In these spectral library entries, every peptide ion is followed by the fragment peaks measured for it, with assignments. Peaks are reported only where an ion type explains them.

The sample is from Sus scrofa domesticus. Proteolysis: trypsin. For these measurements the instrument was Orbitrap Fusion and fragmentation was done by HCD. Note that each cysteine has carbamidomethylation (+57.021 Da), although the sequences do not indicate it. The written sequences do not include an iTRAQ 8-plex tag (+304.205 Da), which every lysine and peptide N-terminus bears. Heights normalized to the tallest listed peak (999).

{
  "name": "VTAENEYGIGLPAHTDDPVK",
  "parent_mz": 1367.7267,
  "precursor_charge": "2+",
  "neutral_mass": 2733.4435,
  "mz_values": [110.071,376.282,404.276,451.314,469.167,487.315,505.325,558.349,576.364,647.434,705.402,762.459,819.447,920.487,948.491,1111.554,1168.574,1281.656,1283.679,1338.685,1451.768,1453.783],
  "intensity_values": [66,102,593,382,65,83,145,55,134,999,162,100,153,69,231,132,184,87,138,145,90,66],
  "annotation": ["H immonium","a1","b1","y1","int. HTDD","b2-H2O","b2","b3-H2O","b3","y3","b4","y4","b5","b15-H2O²⁺","b6","b7","b8","b9","y9","b10","b11","y11"]
}
Estimated confidence: 99%

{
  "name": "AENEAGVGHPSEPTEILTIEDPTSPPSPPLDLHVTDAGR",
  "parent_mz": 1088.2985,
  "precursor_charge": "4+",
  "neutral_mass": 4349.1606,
  "mz_values": [110.071,157.097,185.093,282.145,303.178,328.152,376.244,423.225,505.287,519.252,585.292,597.321,618.323,645.844,741.859,748.373,755.378,786.413,819.411,868.462,876.435,896.426,905.430,961.974,975.501,1018.517,1032.519,1060.031,1069.034,1141.589,1169.582,1193.628,1247.619,1290.682,1377.707,1474.767,1571.822],
  "intensity_values": [211,152,164,272,407,104,203,106,124,175,130,116,139,703,294,151,192,999,130,349,177,157,717,508,233,271,289,450,117,134,445,193,172,376,119,293,199],
  "annotation": ["H immonium","int. GV","int. PS","int. SPP","y3","int. EPT","b1","int. PPLD","b2","y5","b9²⁺","y11²⁺","y6","y12²⁺","b12²⁺","b4","y7","y15²⁺","b5","y8","b6","b15-H2O²⁺","b15²⁺","b16²⁺","b7","b17²⁺","b8","b18-H2O²⁺","b18²⁺","a9","b9","y11","b21²⁺","y12","y13","y14","y15"]
}
Estimated confidence: 99%

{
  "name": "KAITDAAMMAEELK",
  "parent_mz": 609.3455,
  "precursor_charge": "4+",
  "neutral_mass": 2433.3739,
  "mz_values": [173.093,201.087,259.092,305.208,369.256,404.774,451.313,461.315,511.840,564.398,569.353,604.872,640.391,693.441,705.911,771.432,822.484,893.518],
  "intensity_values": [32,60,38,57,56,74,459,103,34,180,431,476,999,69,319,56,42,31],
  "annotation": ["int. AE-CO","int. AE","int. EE","tag ion","b1²⁺","b2²⁺","y1","b3²⁺","b4²⁺","y2","b5²⁺","b6²⁺","b7²⁺","y3","b8²⁺","b9²⁺","y4","y5"]
}
Estimated confidence: 99%

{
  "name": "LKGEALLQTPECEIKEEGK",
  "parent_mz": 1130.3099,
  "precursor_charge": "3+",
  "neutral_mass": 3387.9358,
  "mz_values": [418.292,451.314,508.335,518.830,554.350,610.889,637.372,667.431,731.458,766.418,772.981,850.594,913.990,1036.653,1107.679,1220.762,1333.849,1461.915],
  "intensity_values": [897,321,502,218,783,999,294,422,438,299,199,390,470,271,310,292,182,225],
  "annotation": ["b1","y1","y2","b4²⁺","b5²⁺","b6²⁺","y3","b7²⁺","b8²⁺","y4","b9-H2O²⁺","b2","y10²⁺","b4","b5","b6","b7","b8"]
}
Estimated confidence: 99%